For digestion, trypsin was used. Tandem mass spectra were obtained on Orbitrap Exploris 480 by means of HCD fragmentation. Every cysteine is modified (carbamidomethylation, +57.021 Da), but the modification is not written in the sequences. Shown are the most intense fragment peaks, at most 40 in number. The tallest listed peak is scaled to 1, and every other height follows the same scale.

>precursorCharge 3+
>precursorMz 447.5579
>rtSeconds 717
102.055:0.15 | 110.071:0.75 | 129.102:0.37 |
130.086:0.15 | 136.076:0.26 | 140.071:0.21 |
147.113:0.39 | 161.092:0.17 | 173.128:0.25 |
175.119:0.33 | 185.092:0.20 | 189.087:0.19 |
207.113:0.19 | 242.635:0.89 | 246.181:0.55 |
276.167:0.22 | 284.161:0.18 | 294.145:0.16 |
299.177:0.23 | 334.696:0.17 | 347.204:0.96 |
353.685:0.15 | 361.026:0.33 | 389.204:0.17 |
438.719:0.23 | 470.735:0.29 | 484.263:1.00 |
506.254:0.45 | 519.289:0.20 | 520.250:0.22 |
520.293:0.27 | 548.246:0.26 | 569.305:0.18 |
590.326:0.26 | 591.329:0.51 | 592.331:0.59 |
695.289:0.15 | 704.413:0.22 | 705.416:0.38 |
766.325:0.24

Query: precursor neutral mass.
The value is 1339.652 Da, the product of (m/z − 1.00728) and 3.

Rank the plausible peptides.
ETVAYAHAHDVK, firm, 99%

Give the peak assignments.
{"102.06": "a1", "110.07": "H immonium", "129.10": "y1-H2O", "130.09": "y1-NH3", "136.08": "Y immonium", "147.11": "y1", "246.18": "y2", "353.69": "y6 2+", "389.20": "y7 2+", "470.74": "y8 2+", "506.25": "y9 2+", "548.25": "b10 2+", "569.31": "y5"}

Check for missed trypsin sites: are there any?
Zero missed sites.

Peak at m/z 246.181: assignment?
Identity of m/z 246.181: y2 - the last 2 residues (VK), charge 1+.